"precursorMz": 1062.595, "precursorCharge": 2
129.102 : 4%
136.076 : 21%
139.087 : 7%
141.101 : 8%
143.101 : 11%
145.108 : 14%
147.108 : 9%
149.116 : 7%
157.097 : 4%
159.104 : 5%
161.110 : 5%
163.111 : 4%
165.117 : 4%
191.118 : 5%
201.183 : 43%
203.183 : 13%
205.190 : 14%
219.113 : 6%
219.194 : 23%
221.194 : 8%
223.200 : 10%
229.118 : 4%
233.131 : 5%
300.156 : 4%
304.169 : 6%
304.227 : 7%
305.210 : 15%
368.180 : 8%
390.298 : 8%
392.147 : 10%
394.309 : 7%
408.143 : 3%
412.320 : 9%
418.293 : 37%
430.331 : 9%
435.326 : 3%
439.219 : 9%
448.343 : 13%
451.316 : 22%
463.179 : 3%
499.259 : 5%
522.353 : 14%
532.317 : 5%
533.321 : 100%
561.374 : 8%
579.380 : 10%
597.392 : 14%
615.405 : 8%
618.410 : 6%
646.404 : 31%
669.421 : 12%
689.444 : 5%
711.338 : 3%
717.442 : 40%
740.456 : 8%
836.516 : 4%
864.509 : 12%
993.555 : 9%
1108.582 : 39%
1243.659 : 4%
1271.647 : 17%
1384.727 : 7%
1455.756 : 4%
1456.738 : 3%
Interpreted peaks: 451.32 y1 +K[iTRAQ8plex] | 522.35 y2 +A | 669.42 y3 +F | 740.46 y4 +A | 418.29 b1 +[iTRAQ8plex]-L | 533.32 b2 +D | 646.40 b3 +L | 717.44 b4 +A | 864.51 b5 +F | 993.56 b6 +E | 1108.58 b7 +D | 1271.65 b8 +Y | 1384.73 b9 +L | 1455.76 b10 +A | 836.52 y5-NH3 | 390.30 a1 | 618.41 a3 | 689.44 a4 | 191.12 int AF-CO | 219.11 int AF | 229.12 int DL | 300.16 int DLA | 463.18 int AFED | 136.08 immonium Y | 305.21 tag ion
Shortlist:
1. [iTRAQ8plex]-LDLAFEDYLAFAK[iTRAQ8plex], probability 99%
Modifications: an iTRAQ 8-plex tag on the N-terminus and an iTRAQ 8-plex tag on K13
Calculated mass: 2123.1764 Da
Cleavages seen: 12 of 12
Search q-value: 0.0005
Protein: Uncharacterized protein (PHATRDRAFT_33928, B7FU92)
Precursor neutral mass: 2123.175 Da
Residues whose order the peaks leave open: none

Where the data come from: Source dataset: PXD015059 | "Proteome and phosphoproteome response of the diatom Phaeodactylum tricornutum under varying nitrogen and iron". The material is from Phaeodactylum tricornutum. The sample: material: cells. The sample was digested using trypsin. Acquired on LTQ Orbitrap Velos.